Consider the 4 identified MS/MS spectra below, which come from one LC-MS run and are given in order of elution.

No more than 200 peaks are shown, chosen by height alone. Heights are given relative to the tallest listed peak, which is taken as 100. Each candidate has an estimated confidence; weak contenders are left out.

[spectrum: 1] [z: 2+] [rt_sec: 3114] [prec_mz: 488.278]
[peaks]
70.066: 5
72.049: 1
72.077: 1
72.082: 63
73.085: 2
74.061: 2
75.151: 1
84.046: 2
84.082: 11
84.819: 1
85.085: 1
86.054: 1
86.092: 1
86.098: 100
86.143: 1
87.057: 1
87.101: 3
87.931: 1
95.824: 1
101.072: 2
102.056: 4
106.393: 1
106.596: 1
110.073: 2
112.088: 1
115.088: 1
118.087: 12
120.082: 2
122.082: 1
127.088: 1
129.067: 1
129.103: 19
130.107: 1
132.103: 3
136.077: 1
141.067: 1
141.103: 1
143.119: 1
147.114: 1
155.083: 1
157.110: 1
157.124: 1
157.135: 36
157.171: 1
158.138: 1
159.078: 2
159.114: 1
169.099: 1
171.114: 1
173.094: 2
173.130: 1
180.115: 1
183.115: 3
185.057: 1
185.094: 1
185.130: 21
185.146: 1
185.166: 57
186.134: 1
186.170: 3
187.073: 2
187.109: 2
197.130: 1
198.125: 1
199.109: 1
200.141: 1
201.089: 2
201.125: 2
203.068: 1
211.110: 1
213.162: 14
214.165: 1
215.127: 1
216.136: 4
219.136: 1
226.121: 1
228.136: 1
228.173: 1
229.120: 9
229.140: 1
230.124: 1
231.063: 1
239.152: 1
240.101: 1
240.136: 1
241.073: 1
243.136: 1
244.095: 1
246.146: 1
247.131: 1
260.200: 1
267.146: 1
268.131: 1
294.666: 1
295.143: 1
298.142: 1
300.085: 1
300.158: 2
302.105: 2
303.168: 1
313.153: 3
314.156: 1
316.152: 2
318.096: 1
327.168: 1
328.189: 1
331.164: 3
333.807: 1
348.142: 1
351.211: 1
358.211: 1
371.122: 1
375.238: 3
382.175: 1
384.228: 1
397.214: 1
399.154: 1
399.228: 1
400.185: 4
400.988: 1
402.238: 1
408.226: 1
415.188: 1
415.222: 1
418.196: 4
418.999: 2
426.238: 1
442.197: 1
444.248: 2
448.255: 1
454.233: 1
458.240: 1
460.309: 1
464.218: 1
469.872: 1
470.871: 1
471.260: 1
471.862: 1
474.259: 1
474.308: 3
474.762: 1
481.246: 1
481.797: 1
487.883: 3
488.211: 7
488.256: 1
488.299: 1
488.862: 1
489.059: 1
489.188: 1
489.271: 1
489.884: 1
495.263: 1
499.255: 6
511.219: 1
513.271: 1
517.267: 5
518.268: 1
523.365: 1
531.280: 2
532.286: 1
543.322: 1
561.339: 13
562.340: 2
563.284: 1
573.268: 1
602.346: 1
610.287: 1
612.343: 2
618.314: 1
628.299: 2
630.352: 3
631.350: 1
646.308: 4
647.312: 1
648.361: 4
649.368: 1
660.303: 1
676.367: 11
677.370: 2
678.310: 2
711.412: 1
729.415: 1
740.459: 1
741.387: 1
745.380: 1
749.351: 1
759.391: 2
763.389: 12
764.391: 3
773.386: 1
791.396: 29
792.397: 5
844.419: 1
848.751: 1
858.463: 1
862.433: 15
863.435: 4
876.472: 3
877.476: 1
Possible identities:
1) VLDSKSVEV, 0.99
Modified residues: none
Explained intensity: 53%
Protein: Centromere protein F (CENPF, P49454)
Species: Homo sapiens
What each peak is:
118.087 → y1
247.131 → y2
648.361 → y6
763.389 → y7
876.472 → y8
213.162 → b2
328.189 → b3
415.222 → b4
543.322 → b5
630.352 → b6
729.415 → b7
858.463 → b8
229.120 → y2-H2O
745.380 → y7-H2O
397.214 → b4-H2O
612.343 → b6-H2O
711.412 → b7-H2O
185.166 → a2
159.114 → internal SV-CO
169.099 → internal SV-H2O
185.057 → internal DS-H2O
187.109 → internal SV
198.125 → internal SK-H2O
203.068 → internal DS
216.136 → internal SK
298.142 → internal LDS-H2O
303.168 → internal SKS
313.153 → internal DSK-H2O
316.152 → internal LDS
331.164 → internal DSK
402.238 → internal SKSV
418.196 → internal DSKS
444.248 → internal LDSK
72.082 → immonium V
84.046 → immonium E-H2O
84.082 → immonium K-NH3
86.098 → immonium L/I
102.056 → immonium E
73.085 → immonium V iso1
85.085 → immonium K-NH3 iso1
87.101 → immonium L/I iso1
186.170 → a2 iso1
214.165 → b2 iso1
230.124 → y2-H2O iso1
314.156 → internal DSK-H2O iso1
631.350 → b6 iso1
649.368 → y6 iso1
764.391 → y7 iso1
877.476 → y8 iso1
Further peaks fit a co-eluting peptide: LADDSVRSL (2+, m/z 488.26): y1 132.103, b2 185.130, y2 219.136, b3 300.158, y3 375.238, b4 415.188, y4 474.308, y5 561.339, y6 676.367, y7 791.396, b8 844.419, y8 862.433

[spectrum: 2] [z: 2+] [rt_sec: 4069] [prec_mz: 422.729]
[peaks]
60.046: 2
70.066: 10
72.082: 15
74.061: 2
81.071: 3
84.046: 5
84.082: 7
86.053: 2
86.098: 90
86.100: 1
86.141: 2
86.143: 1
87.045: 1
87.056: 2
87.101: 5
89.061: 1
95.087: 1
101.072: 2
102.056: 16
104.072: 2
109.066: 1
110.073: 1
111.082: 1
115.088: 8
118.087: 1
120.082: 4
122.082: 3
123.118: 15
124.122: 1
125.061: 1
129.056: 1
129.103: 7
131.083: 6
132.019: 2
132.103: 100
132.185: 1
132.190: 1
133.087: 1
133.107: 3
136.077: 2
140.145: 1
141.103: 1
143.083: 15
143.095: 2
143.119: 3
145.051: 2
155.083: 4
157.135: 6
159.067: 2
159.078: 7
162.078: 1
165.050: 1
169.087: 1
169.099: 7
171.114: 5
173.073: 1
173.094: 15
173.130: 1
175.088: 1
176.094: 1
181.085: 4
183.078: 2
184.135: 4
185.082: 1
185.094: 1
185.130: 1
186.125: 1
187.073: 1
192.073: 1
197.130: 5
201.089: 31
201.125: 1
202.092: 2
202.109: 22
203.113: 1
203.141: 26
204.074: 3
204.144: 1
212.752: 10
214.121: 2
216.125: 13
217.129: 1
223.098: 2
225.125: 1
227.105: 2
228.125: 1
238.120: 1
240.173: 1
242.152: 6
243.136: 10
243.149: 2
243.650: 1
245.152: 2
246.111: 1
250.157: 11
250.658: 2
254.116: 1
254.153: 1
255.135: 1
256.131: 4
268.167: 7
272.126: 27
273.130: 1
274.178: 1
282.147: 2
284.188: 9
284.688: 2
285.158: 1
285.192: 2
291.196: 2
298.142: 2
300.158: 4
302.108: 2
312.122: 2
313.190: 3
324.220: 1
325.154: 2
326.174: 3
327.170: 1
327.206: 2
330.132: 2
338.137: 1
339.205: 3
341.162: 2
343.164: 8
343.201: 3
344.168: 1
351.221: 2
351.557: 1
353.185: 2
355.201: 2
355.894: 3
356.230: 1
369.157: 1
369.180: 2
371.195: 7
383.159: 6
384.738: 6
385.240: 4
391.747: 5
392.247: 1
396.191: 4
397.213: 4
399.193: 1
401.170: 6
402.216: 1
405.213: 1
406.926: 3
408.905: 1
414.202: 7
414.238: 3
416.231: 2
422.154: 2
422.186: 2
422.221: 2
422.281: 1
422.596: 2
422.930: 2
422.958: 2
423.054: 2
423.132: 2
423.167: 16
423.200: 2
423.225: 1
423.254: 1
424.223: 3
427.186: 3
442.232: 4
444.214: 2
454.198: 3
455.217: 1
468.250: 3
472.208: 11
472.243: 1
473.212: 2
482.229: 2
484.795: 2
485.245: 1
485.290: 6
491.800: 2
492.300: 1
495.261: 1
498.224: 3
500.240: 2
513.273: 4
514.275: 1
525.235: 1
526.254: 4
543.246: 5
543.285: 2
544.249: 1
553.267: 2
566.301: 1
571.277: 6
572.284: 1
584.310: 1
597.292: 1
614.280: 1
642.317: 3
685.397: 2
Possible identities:
1) AEAEAVAAL, 0.99
Modified residues: none
Explained intensity: 49%
Protein: Zinc finger protein AEBP2 (AEBP2, Q6ZN18)
Species: Homo sapiens
What each peak is:
132.103 → y1
203.141 → y2
274.178 → y3
201.089 → b2
272.126 → b3
401.170 → b4
472.208 → b5
571.277 → b6
642.317 → b7
185.130 → y2-H2O
183.078 → b2-H2O
254.116 → b3-H2O
383.159 → b4-H2O
454.198 → b5-H2O
553.267 → b6-H2O
173.094 → a2
444.214 → a5
543.285 → a6
115.088 → internal AA-CO
143.083 → internal AA
143.119 → internal AV-CO
171.114 → internal AV
242.152 → internal AVA
282.147 → internal EAV-H2O
300.158 → internal EAV
312.122 → internal EAE-H2O
313.190 → internal AVAA
330.132 → internal EAE
371.195 → internal AEAV
72.082 → immonium V
84.046 → immonium E-H2O
86.098 → immonium L/I
102.056 → immonium E
202.092 → b2 iso1
204.144 → y2 iso1
273.130 → b3 iso1
473.212 → b5 iso1
572.284 → b6 iso1

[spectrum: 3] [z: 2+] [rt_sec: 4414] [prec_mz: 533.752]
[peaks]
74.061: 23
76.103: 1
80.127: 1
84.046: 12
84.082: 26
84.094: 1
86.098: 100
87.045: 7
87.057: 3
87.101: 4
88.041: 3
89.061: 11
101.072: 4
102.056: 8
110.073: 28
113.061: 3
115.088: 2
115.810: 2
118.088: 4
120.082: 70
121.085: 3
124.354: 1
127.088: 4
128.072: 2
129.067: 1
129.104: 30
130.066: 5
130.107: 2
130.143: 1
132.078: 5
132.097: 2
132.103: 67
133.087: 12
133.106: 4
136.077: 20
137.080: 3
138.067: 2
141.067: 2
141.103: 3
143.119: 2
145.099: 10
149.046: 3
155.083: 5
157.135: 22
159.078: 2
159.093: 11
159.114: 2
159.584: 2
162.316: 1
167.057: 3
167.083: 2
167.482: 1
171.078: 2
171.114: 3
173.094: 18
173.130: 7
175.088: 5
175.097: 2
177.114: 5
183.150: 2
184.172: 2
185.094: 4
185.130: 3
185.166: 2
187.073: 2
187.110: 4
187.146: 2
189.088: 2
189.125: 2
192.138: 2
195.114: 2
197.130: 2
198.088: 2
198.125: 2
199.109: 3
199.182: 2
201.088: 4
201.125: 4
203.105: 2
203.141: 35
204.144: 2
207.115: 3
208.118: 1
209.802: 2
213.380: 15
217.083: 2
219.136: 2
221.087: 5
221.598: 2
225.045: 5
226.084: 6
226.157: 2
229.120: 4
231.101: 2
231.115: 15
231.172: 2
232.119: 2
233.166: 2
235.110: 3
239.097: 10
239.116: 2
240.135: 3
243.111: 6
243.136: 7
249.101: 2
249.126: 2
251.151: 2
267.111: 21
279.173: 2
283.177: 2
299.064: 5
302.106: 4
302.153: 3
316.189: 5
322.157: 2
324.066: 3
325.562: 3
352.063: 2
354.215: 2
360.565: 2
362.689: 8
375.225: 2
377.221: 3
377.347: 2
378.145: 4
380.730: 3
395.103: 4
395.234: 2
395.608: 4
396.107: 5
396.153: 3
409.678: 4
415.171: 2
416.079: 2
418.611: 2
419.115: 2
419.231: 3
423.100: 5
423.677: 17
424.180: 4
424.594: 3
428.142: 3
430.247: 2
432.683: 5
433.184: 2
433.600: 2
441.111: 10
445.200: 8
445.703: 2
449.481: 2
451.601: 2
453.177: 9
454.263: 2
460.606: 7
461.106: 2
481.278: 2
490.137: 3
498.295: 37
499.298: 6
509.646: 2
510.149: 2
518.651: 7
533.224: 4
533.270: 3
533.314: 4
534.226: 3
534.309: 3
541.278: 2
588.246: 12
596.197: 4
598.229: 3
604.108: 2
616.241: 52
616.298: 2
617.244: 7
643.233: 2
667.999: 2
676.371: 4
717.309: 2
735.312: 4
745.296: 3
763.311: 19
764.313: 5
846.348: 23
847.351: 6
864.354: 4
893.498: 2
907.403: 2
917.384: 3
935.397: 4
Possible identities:
1) HEEGYFTAI, 0.99
Modified residues: none
Explained intensity: 53%
Protein: Tyrosyl-DNA phosphodiesterase 2 (TDP2, O95551)
Species: Homo sapiens
What each peak is:
132.103 → y1
203.141 → y2
267.111 → b2
396.153 → b3
453.177 → b4
616.241 → b5
763.311 → b6
864.354 → b7
432.683 → b7++
935.397 → b8
185.130 → y2-H2O
249.101 → b2-H2O
378.145 → b3-H2O
598.229 → b5-H2O
745.296 → b6-H2O
846.348 → b7-H2O
423.677 → b7-H2O++
917.384 → b8-H2O
239.116 → a2
588.246 → a5
735.312 → a6
907.403 → a8
145.099 → internal TA-CO
155.083 → internal TA-H2O
159.078 → internal EG-CO
173.094 → internal TA
187.073 → internal EG
231.115 → internal FT-H2O
249.126 → internal FT
74.061 → immonium T
84.046 → immonium E-H2O
86.098 → immonium L/I
102.056 → immonium E
110.073 → immonium H
120.082 → immonium F
136.077 → immonium Y
87.101 → immonium L/I iso1
121.085 → immonium F iso1
133.106 → y1 iso1
137.080 → immonium Y iso1
204.144 → y2 iso1
232.119 → internal FT-H2O iso1
424.180 → b7-H2O++ iso1
433.184 → b7++ iso1
617.244 → b5 iso1
764.313 → b6 iso1
847.351 → b7-H2O iso1

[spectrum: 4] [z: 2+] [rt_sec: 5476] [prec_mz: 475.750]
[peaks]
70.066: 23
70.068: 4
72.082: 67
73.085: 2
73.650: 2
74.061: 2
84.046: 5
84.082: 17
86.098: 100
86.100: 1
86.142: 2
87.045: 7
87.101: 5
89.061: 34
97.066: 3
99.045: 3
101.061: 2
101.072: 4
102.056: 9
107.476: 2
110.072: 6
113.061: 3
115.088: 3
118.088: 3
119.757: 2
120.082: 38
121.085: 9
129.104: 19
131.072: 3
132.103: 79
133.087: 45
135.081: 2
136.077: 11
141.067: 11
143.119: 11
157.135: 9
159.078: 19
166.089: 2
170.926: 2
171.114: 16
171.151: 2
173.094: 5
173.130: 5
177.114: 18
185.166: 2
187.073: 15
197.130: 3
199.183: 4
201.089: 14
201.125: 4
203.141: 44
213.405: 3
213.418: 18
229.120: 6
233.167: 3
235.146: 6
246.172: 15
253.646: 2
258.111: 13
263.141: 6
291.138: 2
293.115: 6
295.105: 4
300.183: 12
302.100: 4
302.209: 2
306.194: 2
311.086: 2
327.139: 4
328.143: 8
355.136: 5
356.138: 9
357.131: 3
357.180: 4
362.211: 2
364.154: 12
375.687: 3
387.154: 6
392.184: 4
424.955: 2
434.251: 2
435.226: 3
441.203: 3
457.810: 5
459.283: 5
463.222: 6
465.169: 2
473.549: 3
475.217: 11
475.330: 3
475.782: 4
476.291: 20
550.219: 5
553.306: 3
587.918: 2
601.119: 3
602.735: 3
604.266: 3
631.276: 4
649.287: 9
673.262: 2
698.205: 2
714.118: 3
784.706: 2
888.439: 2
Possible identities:
1) GEAEYVVAL, 0.99
Modified residues: none
Explained intensity: 49%
Protein: RNA helicase aquarius (AQR, O60306)
Species: Homo sapiens
What each peak is:
132.103 → y1
203.141 → y2
302.209 → y3
187.073 → b2
258.111 → b3
387.154 → b4
550.219 → b5
649.287 → b6
631.276 → b6-H2O
159.078 → a2
143.119 → internal VA-CO
171.114 → internal VA
173.094 → internal EA-CO
201.089 → internal EA
235.146 → internal YV-CO
263.141 → internal YV
293.115 → internal EY
362.211 → internal YVV
364.154 → internal AEY
392.184 → internal EYV
463.222 → internal AEYV
72.082 → immonium V
84.046 → immonium E-H2O
86.098 → immonium L/I
102.056 → immonium E
136.077 → immonium Y
73.085 → immonium V iso1

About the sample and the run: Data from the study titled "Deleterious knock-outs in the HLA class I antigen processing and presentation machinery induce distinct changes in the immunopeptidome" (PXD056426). The sample derives from Homo sapiens. Recorded for this sample: strain: HAP1; material: cultured cells; extract: HLA class I immunopeptides (W6/32 immunoprecipitation). Digestion protocol: none (no protease). Fragmentation by HCD; spectra measured on Q Exactive HF.